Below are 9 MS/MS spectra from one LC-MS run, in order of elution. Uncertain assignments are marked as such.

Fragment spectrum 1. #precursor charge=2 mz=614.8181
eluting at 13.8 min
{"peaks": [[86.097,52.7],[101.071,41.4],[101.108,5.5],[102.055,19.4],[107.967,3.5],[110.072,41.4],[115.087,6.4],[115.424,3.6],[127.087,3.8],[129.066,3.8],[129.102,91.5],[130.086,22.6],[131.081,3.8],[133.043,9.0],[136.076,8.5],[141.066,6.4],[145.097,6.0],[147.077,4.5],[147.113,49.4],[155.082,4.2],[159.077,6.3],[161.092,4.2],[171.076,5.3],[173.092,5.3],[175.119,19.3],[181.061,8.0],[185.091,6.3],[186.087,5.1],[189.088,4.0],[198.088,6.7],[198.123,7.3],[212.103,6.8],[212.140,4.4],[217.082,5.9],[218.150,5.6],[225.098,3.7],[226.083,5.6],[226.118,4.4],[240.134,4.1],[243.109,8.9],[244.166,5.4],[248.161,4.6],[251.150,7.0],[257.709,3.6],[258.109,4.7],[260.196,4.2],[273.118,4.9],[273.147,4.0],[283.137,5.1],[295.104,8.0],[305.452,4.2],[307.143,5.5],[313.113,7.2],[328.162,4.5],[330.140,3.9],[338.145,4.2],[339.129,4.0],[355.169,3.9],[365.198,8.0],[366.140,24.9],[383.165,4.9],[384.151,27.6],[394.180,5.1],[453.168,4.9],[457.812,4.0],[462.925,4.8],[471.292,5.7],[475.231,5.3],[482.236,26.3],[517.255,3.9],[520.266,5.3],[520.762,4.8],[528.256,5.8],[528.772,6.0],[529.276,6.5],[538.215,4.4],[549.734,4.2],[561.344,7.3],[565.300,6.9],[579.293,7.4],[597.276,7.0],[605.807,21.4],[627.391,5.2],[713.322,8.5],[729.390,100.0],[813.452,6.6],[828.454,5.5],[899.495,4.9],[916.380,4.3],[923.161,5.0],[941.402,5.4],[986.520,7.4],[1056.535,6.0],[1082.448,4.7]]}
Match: QNSAVPGQQATK
Assignment confidence: fairly confident
Competing matches: none found
PTMs: none; Elemental formula: C50H85N17O19; Precursor mass error: +0.7 ppm; Species: Giardia intestinalis
Marked peaks:
mz,ion
101.071,a1
101.108,Imm-K
129.102,y1-H2O
130.086,y1-NH3
147.113,y1
225.098,b2-H2O
226.083,b2-NH3
243.109,b2
248.161,y2
273.118,int. NSA
283.137,int. PGQ
313.113,b3-NH3
328.162,int. QQA
330.140,b3
365.198,y7²⁺
383.165,b4-H2O
384.151,b4-NH3
482.236,b5-H2O
579.293,b6-H2O
605.807,prec-H2O²⁺
729.390,y7
828.454,y8
899.495,y9
986.520,y10

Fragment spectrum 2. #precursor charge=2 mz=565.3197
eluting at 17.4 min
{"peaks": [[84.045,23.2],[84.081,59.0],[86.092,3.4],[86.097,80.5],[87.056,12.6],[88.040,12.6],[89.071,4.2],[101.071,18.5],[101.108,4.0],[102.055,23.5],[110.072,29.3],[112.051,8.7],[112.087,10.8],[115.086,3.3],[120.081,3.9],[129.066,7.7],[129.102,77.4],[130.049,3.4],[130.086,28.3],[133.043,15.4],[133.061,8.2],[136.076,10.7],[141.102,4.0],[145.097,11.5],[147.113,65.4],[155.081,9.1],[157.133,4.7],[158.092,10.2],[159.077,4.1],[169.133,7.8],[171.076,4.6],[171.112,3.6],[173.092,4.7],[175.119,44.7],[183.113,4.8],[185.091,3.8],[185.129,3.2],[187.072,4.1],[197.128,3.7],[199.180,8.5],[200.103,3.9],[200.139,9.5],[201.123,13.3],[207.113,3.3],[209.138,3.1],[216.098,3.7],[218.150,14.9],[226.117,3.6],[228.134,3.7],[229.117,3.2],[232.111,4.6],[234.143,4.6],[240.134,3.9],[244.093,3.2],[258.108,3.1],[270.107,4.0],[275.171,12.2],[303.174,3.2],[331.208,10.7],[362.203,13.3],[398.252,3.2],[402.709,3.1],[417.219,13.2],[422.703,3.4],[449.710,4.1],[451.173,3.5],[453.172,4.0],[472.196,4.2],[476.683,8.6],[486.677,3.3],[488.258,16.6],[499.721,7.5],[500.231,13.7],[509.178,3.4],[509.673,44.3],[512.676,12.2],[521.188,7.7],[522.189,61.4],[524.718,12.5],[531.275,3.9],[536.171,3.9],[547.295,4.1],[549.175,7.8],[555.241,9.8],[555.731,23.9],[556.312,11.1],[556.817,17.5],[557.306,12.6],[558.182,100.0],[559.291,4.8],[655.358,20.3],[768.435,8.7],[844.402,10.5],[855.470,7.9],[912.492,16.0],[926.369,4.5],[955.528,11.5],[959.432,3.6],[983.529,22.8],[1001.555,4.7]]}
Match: RLQQELSGAK
Assignment confidence: fairly confident
Competing matches: none found
PTMs: none; Elemental formula: C47H84N16O16; Precursor mass error: -0.2 ppm; Species: Giardia intestinalis
Marked peaks:
mz,ion
84.045,Imm-E-H2O
84.081,Imm-K-NH3
86.097,Imm-L/I
101.071,Imm-Q
101.108,Imm-K
102.055,Imm-E
112.087,Imm-R-NH3
129.102,y1-H2O
130.086,y1-NH3
147.113,y1
200.139,y2-H2O
201.123,y2-NH3
216.098,int. SGA
218.150,y2
275.171,y3
362.203,y4
398.252,b3
556.312,prec-H2O²⁺
655.358,b5
768.435,b6
855.470,b7
912.492,b8
955.528,y9-H2O
983.529,b9

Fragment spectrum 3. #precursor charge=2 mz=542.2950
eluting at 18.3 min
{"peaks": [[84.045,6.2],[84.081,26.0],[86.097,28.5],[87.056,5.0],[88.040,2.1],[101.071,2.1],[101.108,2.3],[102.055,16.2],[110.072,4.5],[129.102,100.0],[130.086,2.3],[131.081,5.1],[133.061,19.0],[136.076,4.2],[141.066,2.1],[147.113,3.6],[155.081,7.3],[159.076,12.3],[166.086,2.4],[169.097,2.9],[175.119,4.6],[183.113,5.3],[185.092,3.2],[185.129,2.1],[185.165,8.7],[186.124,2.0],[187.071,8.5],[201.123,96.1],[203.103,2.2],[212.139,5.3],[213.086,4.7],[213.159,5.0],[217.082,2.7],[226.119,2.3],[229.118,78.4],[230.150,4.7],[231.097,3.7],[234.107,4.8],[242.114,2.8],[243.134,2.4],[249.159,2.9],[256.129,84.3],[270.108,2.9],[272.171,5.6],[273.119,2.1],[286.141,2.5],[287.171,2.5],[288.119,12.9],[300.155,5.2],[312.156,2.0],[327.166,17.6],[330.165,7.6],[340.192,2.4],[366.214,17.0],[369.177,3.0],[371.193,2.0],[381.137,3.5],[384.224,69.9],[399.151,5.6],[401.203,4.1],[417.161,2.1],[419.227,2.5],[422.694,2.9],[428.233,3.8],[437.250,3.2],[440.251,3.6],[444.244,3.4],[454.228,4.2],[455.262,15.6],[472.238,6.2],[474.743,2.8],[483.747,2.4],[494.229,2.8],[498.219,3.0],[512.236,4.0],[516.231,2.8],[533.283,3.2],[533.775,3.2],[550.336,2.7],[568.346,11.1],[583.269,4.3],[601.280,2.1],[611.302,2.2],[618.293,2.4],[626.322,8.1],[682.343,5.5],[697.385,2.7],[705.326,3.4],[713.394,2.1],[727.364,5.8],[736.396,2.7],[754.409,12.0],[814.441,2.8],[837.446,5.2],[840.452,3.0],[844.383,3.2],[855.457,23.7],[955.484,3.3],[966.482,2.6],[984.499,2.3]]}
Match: no peptide assigned

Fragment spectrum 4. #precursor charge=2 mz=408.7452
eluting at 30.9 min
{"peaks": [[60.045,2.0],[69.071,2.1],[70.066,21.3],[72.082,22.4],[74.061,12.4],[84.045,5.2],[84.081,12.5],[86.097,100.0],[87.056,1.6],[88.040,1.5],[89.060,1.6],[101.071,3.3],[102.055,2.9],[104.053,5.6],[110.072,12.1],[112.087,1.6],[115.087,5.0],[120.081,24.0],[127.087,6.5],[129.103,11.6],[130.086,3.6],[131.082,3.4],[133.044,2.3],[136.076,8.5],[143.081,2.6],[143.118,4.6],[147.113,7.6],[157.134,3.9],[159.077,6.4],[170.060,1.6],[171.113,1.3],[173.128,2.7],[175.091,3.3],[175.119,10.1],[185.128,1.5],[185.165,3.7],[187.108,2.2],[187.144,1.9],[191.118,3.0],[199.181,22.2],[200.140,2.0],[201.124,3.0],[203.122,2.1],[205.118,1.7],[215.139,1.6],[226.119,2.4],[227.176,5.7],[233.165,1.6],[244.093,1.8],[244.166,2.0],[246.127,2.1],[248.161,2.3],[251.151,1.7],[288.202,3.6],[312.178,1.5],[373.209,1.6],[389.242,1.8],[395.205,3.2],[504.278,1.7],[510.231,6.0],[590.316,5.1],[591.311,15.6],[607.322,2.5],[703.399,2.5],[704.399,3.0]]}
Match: LLDQVTK
Assignment confidence: doubtful
Competing matches: none found
Marked peaks:
mz,ion
72.082,Imm-V
74.061,Imm-T
84.045,Imm-Q-NH3
84.081,Imm-K-NH3
86.097,Imm-L/I
88.040,Imm-D
101.071,Imm-Q
129.103,y1-H2O
130.086,y1-NH3
147.113,y1
199.181,a2
227.176,b2
248.161,y2
590.316,y5
703.399,y6

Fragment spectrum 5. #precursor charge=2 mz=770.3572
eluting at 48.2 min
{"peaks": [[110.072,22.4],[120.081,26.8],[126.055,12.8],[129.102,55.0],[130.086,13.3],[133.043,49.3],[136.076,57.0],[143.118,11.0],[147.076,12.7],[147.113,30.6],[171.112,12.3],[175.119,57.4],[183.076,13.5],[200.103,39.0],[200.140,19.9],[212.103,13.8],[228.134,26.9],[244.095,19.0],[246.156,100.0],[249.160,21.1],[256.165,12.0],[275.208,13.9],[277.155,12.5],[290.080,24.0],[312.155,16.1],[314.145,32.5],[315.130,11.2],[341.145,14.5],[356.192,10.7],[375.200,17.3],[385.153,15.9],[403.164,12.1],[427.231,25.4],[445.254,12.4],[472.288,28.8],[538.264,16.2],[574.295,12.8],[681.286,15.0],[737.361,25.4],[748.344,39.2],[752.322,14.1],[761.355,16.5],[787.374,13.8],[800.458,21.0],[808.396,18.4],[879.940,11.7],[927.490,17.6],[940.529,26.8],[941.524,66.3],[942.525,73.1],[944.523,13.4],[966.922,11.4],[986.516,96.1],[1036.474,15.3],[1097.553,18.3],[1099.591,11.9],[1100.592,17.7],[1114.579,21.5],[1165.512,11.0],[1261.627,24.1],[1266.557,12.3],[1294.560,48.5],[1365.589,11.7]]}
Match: LGNAKEEM(ox)FEEAR
Assignment confidence: tentative
Competing matches: none found
Marked peaks:
mz,ion
120.081,Imm-F
143.118,a2
171.112,b2
175.119,y1
246.156,y2
356.192,b4
375.200,y3
761.355,prec-H2O²⁺
1036.474,b9
1165.512,b10
1266.557,a11
1294.560,b11
1365.589,b12

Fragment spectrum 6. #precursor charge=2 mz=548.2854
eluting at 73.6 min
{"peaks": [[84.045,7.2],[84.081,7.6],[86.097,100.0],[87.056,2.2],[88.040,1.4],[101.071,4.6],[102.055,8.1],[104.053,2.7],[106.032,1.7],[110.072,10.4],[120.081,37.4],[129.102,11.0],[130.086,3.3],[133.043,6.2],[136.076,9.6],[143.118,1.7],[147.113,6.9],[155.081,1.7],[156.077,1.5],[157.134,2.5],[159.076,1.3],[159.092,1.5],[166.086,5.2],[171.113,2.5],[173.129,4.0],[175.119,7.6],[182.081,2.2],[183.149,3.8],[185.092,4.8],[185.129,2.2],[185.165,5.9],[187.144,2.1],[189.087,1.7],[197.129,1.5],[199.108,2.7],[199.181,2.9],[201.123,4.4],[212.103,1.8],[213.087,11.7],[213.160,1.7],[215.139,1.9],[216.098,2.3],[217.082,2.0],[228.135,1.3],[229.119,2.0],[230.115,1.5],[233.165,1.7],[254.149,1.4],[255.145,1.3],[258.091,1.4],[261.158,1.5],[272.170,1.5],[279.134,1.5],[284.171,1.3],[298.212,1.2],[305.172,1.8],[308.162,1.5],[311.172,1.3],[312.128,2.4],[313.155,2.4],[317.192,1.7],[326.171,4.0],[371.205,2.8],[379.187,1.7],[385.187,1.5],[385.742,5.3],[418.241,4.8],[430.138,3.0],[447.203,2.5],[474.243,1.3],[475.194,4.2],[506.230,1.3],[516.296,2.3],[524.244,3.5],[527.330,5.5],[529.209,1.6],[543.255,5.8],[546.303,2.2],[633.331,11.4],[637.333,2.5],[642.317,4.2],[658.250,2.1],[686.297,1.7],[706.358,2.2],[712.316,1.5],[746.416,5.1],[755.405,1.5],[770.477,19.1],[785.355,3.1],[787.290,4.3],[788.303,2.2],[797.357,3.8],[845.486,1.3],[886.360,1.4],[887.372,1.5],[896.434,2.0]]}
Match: unidentified

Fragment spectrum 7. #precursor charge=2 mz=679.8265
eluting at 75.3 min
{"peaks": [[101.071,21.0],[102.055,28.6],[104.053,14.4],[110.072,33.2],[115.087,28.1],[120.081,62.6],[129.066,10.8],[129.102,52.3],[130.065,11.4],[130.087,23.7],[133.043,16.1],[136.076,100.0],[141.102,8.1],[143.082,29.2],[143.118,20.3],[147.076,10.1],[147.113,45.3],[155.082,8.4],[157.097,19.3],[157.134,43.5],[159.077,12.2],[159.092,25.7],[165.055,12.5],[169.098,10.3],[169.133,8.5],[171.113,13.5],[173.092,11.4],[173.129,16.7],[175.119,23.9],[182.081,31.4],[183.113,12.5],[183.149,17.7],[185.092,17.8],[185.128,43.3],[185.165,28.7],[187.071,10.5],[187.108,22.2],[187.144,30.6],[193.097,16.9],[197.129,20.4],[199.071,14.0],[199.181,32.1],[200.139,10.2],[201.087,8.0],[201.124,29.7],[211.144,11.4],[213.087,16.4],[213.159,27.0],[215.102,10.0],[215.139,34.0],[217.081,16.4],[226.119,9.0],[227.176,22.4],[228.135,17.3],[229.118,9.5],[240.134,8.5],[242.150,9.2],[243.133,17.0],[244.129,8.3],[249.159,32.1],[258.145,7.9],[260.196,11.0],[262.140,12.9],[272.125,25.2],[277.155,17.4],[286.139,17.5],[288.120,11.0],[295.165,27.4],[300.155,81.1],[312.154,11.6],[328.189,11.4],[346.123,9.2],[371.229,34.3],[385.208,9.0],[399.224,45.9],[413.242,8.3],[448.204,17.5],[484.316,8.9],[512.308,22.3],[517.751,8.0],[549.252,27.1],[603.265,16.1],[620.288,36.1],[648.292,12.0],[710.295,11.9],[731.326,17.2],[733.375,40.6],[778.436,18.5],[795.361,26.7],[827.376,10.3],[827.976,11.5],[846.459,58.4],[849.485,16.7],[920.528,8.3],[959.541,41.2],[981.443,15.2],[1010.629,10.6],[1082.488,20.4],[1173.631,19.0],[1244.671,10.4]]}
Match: LYTWFQDETR
Assignment confidence: tentative
Competing matches: none found
Marked peaks:
mz,ion
101.071,Imm-Q
102.055,Imm-E
120.081,Imm-F
136.076,Imm-Y
159.092,Imm-W
175.119,y1
249.159,a2
277.155,b2
648.292,y5
795.361,y6
981.443,y7
1082.488,y8

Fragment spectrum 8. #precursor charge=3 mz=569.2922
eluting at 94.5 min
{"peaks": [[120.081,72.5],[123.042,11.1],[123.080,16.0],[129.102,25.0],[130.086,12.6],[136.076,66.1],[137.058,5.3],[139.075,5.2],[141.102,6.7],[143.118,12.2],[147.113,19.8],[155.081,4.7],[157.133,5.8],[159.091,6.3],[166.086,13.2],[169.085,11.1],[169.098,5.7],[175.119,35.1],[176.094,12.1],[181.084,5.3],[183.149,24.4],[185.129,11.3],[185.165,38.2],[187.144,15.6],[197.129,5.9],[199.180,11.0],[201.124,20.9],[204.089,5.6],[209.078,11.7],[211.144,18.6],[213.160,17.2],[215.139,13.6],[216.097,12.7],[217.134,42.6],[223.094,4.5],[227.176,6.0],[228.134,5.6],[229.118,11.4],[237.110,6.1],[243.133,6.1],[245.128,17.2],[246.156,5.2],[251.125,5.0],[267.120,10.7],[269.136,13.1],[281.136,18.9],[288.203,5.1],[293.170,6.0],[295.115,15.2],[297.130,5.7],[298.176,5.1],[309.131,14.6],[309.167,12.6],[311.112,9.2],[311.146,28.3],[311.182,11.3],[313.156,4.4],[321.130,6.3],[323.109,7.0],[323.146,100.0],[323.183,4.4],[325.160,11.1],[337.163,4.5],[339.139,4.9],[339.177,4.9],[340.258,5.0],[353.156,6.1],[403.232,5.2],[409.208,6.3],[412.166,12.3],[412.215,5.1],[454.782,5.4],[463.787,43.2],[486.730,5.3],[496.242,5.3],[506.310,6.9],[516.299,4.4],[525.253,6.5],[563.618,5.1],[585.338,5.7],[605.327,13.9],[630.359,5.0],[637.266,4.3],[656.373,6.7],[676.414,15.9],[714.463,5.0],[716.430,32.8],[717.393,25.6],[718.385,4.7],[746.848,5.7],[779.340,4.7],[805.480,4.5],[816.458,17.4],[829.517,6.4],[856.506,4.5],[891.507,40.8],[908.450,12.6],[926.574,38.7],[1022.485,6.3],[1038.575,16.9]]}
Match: unassigned

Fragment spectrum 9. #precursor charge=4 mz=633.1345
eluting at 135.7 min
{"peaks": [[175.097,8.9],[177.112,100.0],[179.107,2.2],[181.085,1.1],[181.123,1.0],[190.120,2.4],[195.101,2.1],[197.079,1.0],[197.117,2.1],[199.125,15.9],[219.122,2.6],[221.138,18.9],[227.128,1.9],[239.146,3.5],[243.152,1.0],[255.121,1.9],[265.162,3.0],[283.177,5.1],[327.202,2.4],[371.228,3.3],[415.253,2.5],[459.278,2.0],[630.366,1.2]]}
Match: unassigned

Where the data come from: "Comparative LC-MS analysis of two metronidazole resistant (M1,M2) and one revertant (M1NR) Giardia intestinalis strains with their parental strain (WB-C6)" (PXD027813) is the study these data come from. Material from Giardia lamblia ATCC 50803 was analysed. The proteins underwent trypsin digestion. Spectra from Q Exactive Plus, fragmentation method HCD.